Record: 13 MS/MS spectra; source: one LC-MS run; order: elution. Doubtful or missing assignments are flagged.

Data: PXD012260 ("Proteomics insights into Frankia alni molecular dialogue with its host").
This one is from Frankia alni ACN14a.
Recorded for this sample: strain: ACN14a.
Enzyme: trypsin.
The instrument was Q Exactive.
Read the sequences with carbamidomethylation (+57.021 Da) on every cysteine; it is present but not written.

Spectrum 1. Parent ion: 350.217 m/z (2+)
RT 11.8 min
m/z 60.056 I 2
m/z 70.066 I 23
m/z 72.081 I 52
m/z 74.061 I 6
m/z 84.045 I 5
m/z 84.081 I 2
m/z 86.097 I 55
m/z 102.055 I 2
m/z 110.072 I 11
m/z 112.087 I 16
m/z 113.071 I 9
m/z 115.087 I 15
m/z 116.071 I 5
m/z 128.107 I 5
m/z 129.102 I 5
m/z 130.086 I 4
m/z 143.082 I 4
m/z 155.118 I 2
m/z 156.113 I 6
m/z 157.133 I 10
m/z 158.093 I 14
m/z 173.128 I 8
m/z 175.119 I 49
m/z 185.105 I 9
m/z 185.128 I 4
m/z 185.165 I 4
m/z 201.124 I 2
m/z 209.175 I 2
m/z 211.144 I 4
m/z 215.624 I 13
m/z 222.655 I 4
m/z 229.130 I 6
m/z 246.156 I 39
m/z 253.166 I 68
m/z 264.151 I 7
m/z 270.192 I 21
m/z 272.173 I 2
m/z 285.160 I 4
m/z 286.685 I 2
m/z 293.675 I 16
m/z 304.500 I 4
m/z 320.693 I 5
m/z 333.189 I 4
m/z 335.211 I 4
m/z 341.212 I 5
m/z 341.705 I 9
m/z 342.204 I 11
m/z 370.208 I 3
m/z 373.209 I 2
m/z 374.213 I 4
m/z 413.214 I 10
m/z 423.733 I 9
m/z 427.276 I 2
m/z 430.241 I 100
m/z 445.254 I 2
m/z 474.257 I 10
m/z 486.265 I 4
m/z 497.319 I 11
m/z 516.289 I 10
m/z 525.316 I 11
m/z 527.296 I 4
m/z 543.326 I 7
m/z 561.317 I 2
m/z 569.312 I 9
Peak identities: none made
Candidate sequences: no reliable match

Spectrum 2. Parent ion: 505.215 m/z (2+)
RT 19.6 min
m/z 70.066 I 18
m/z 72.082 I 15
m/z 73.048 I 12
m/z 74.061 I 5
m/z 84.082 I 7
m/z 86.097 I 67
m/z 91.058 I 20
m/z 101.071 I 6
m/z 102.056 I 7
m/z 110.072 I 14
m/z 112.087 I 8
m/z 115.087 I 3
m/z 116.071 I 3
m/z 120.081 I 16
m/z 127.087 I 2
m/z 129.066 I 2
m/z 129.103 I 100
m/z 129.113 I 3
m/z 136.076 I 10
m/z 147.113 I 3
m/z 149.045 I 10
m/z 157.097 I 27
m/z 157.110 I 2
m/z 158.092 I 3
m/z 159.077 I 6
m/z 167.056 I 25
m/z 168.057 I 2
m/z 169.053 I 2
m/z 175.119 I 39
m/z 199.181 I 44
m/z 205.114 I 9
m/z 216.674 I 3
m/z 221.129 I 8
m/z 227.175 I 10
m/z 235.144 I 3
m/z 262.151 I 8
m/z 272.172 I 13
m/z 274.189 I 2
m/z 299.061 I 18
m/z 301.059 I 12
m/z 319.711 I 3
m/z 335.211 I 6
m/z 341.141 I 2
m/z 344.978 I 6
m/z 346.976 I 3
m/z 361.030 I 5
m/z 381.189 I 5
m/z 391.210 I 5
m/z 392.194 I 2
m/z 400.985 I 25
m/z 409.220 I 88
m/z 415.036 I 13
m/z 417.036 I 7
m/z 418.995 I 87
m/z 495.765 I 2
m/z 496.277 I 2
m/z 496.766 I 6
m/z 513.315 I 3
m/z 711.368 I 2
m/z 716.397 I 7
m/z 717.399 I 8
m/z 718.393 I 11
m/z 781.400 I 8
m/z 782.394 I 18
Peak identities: none made
Candidate sequences: no peptide assigned

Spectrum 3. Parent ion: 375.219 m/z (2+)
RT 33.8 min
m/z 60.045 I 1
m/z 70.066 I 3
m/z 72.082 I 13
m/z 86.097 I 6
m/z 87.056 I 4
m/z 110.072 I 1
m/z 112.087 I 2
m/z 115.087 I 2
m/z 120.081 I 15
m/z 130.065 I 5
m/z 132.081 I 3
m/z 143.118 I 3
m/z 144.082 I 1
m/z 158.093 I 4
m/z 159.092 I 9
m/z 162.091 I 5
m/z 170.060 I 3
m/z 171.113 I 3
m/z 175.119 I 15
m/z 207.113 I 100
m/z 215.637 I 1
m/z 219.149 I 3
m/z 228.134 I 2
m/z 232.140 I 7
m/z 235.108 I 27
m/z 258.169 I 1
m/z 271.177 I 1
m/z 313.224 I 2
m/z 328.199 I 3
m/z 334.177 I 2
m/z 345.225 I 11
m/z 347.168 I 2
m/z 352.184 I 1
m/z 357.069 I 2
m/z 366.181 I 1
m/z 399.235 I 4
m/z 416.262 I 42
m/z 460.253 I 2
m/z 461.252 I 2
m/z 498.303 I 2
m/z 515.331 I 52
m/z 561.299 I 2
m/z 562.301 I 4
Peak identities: y1 +R at 175.119, y3 +GL at 345.225, y4 +A at 416.262, y5 +V at 515.331, y5++ at 258.169, b2 +SF at 235.108, b3 +V at 334.177, y1-NH3 at 158.093, y2-NH3 at 271.177, y3-NH3 at 328.199, y4-NH3 at 399.235, y5-NH3 at 498.303, a1 at 60.045, a2 at 207.113, internal VA-CO at 143.118, internal VA at 171.113, internal VAG at 228.134, immonium V at 72.082, immonium L/I at 86.097, immonium R-NH3 at 112.087, immonium F at 120.081
Candidate sequences:
* SFVAGLR: 0.55
* something else: 0.45

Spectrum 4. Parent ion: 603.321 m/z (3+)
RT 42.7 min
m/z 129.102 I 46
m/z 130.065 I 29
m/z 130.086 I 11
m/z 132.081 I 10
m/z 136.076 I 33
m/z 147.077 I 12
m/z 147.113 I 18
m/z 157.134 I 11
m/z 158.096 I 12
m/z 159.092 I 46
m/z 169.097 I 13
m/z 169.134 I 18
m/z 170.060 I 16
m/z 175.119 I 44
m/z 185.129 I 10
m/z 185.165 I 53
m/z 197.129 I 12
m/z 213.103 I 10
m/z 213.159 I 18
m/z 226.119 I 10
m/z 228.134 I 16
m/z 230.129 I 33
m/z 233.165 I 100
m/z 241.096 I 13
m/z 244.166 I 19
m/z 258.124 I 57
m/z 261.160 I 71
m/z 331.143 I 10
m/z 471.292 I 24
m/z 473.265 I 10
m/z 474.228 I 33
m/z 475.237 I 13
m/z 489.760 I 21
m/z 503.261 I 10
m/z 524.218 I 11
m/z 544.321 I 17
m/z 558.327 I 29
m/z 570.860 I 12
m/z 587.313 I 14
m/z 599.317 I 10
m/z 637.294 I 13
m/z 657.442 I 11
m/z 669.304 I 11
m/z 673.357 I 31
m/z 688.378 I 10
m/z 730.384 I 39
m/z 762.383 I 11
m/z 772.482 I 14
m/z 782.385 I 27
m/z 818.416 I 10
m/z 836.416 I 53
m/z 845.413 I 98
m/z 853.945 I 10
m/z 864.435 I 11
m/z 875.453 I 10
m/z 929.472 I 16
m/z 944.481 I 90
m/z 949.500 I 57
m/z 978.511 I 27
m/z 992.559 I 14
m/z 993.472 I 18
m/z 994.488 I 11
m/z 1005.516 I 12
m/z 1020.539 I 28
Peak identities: none made
Candidate sequences: unidentified

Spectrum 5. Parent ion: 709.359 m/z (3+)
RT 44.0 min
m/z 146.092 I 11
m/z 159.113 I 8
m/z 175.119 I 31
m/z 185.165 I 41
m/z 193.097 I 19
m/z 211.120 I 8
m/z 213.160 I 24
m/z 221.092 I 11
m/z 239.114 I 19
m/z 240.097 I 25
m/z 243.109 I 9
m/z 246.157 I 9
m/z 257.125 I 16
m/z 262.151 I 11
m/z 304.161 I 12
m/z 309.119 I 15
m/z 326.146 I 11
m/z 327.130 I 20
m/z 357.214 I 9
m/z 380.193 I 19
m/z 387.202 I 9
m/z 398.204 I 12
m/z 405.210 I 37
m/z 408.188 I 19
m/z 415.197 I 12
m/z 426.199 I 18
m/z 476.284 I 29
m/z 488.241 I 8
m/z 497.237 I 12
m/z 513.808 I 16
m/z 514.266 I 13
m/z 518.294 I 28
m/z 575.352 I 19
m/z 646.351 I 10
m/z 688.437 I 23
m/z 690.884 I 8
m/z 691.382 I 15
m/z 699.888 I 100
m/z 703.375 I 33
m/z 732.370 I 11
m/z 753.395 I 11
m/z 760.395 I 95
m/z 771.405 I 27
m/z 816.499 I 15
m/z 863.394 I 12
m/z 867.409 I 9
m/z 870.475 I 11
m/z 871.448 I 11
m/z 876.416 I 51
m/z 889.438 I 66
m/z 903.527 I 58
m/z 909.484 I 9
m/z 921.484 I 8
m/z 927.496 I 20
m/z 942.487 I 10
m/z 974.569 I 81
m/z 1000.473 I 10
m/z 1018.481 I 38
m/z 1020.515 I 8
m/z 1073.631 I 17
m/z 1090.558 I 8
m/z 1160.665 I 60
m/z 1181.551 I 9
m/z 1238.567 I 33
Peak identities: y1 +R at 175.119, y2 +A at 246.157, y8 at 921.484, y18++ at 942.487, b3 +GGQ at 243.109
Candidate sequences:
* GGQPALTADGHTVTFAQLDAR: 0.25
* something else: 0.75

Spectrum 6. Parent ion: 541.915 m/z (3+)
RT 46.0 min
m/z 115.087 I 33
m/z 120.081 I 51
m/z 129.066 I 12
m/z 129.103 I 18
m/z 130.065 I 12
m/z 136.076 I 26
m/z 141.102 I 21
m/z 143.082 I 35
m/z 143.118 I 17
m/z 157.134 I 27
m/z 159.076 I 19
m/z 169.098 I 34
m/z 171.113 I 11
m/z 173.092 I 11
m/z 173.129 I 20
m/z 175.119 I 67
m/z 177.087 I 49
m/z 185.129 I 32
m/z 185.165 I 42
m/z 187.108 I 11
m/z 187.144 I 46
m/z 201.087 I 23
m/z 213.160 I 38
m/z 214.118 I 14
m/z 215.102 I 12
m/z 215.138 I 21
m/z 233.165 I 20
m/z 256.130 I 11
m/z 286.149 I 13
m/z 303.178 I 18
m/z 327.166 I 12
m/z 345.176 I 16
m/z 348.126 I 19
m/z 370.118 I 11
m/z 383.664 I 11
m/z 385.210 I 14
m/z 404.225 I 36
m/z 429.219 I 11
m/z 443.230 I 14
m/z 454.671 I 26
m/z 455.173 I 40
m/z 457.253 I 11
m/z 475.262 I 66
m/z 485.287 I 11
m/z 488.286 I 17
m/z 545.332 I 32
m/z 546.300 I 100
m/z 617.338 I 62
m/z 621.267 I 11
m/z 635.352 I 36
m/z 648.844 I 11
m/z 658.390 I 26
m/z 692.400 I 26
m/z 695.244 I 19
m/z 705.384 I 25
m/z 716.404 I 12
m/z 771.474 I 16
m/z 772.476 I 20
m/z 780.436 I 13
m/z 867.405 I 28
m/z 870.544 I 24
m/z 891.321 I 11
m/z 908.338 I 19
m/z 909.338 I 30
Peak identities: none made
Candidate sequences: no reliable match

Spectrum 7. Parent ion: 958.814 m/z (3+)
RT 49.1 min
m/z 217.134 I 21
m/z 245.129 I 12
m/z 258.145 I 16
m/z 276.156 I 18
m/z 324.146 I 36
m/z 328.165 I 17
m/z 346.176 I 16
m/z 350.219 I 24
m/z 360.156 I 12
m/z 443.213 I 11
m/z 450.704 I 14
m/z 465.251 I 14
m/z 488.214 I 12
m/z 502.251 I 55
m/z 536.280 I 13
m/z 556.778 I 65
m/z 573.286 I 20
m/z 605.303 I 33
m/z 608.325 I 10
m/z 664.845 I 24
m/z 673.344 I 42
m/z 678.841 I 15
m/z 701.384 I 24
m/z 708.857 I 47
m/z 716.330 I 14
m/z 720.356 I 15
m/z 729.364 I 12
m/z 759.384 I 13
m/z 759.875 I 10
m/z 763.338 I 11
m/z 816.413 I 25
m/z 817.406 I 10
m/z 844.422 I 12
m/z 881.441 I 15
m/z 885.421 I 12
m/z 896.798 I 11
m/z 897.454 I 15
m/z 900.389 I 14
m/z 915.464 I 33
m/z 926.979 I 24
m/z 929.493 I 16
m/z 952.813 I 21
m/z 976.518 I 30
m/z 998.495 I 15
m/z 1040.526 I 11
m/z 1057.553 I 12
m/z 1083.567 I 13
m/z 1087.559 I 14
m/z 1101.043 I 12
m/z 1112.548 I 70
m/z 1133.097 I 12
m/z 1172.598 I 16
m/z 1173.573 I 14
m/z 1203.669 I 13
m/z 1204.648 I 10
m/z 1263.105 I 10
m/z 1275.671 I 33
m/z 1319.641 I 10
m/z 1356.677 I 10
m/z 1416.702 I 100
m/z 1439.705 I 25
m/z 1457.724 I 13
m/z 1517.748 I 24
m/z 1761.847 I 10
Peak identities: none made
Candidate sequences: none found

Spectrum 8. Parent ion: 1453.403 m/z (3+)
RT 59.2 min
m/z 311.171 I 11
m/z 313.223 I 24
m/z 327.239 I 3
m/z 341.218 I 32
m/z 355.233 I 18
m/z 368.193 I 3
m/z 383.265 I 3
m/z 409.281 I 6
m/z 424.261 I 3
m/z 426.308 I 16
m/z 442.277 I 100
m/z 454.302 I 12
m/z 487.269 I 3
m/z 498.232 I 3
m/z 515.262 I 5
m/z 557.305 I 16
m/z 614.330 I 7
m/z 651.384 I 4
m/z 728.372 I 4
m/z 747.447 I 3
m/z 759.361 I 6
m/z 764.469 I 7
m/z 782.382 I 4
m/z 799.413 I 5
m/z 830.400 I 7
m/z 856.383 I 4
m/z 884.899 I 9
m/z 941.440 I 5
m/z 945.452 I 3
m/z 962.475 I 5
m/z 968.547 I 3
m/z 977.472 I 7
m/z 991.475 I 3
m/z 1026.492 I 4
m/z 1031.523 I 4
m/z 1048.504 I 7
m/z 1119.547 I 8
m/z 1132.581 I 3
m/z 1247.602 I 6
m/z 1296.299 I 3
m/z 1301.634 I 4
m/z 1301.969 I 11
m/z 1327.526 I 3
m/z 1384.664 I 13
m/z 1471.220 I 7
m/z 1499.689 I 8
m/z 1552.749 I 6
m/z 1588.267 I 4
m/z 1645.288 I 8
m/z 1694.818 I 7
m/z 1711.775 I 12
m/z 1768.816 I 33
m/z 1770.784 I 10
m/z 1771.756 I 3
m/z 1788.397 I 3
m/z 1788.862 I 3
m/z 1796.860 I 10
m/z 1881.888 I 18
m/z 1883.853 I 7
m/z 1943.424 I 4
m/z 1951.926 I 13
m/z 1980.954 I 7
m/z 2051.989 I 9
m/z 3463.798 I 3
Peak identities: none made
Candidate sequences: no peptide assigned

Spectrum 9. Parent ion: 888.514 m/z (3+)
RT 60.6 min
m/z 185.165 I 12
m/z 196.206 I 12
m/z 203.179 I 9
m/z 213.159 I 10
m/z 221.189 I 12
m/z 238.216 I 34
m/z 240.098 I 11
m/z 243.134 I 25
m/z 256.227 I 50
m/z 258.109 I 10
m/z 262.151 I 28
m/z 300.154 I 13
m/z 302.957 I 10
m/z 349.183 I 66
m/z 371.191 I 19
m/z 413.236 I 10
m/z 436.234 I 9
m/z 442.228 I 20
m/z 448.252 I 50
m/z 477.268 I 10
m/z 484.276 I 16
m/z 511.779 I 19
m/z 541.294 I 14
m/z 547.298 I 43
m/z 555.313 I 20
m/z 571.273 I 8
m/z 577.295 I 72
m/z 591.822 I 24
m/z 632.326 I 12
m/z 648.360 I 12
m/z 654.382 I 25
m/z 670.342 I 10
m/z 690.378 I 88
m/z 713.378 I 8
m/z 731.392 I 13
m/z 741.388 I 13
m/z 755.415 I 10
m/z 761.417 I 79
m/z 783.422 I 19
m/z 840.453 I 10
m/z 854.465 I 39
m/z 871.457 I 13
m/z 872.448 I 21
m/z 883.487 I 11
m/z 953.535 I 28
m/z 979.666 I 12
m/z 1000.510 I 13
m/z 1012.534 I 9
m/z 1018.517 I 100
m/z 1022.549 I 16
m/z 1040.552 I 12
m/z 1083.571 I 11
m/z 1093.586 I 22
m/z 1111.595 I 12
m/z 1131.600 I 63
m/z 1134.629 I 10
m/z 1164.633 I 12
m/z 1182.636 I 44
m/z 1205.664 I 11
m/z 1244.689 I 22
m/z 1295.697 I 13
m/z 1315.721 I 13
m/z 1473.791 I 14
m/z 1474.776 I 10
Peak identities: none made
Candidate sequences: not identified

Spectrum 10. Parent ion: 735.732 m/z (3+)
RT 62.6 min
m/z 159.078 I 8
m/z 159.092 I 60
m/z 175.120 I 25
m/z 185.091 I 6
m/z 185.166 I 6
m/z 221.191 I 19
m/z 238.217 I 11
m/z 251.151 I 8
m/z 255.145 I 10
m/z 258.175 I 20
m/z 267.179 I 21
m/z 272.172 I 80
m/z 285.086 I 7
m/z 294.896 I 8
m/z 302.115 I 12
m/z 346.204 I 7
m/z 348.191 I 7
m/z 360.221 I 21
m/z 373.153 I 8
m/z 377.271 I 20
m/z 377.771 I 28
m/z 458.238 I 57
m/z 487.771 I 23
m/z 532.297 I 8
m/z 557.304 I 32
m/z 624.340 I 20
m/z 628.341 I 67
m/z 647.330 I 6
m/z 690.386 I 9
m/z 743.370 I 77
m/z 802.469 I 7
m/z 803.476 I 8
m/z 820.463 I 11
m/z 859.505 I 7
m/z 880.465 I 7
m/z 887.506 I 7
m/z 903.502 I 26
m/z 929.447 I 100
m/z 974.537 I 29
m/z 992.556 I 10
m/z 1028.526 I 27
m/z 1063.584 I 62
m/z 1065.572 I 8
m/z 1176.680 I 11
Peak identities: none made
Candidate sequences: unknown

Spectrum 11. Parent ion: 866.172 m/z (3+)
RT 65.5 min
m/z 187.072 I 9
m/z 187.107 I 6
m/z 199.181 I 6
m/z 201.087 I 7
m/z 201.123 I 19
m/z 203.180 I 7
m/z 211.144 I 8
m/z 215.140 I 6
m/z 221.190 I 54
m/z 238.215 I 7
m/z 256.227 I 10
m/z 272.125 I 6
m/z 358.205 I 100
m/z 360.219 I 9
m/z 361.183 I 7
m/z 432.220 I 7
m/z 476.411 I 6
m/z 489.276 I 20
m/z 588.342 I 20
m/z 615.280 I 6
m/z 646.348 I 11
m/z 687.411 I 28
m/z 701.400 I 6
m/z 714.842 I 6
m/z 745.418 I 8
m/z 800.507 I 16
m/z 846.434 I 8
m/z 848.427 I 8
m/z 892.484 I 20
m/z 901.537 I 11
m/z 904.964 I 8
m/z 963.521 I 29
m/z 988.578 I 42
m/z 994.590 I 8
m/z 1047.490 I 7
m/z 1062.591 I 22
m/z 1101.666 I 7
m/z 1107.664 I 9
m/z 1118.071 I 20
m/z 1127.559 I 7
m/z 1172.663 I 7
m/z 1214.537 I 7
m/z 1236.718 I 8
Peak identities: none made
Candidate sequences: unknown
Some peaks fit a peptide that may have been co-isolated: KPLLIIAEDIEGEALSTLVVNSIR (3+, m/z 865.16): y4 at 489.276, y5 at 588.342, y6 at 687.411, y9 at 988.578, y10 at 1101.666

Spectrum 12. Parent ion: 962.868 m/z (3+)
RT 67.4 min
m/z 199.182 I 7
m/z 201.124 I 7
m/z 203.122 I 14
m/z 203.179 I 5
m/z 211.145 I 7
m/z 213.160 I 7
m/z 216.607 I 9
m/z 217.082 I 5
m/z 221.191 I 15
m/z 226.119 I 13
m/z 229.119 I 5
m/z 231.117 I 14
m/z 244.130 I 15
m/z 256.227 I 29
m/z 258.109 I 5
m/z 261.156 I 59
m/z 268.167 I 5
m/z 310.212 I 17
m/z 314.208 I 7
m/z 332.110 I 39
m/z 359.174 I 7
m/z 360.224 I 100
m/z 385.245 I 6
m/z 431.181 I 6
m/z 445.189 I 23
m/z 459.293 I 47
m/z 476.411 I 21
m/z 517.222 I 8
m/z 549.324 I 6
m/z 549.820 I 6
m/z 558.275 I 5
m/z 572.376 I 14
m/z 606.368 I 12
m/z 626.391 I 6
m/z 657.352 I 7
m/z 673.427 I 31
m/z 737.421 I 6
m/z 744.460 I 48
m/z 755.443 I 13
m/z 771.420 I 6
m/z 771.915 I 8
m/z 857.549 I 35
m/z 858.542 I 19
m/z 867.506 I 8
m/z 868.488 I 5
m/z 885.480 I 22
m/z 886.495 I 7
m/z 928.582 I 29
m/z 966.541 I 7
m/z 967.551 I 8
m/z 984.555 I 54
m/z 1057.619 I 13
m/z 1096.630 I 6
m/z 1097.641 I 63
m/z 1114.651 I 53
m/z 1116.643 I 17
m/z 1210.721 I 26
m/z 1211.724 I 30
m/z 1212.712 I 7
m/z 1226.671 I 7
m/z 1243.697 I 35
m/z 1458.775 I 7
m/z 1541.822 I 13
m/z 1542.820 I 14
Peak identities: none made
Candidate sequences: not identified
Some peaks fit a peptide that may have been co-isolated: VMQTSKPLVIISEDVEGEALATLVVNK (3+, m/z 961.86): b2 at 231.117, y2 at 261.156, b3 at 359.174, y3 at 360.224, y4 at 459.293, y5 at 572.376, y6 at 673.427, y7 at 744.460, y8 at 857.549, y9 at 928.582, b9 at 984.555, y10 at 1057.619, b10 at 1097.641, y11 at 1114.651, b11 at 1210.721, y12 at 1243.697, b14 at 1541.822

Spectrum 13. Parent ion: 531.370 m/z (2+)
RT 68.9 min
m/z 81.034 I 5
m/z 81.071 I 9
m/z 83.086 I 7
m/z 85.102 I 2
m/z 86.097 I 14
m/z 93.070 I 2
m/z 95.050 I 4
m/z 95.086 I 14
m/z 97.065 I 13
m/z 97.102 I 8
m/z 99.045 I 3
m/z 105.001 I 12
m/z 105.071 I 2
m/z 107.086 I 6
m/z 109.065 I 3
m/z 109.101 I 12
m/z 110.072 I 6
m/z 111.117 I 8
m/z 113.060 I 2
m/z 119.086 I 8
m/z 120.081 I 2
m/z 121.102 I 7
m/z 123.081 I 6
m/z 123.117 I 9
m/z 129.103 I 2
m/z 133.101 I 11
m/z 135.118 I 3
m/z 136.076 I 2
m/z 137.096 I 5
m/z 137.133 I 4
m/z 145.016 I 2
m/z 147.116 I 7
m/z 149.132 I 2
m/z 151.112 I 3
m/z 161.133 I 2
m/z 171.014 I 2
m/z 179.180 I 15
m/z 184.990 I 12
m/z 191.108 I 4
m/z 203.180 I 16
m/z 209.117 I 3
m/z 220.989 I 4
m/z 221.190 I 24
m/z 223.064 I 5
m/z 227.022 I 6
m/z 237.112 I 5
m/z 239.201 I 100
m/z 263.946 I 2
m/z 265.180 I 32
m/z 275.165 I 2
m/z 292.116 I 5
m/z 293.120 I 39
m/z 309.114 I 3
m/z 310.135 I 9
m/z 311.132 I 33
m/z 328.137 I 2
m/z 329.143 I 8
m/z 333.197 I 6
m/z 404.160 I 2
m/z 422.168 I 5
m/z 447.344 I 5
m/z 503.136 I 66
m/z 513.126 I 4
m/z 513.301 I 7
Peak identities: none made
Candidate sequences: unidentified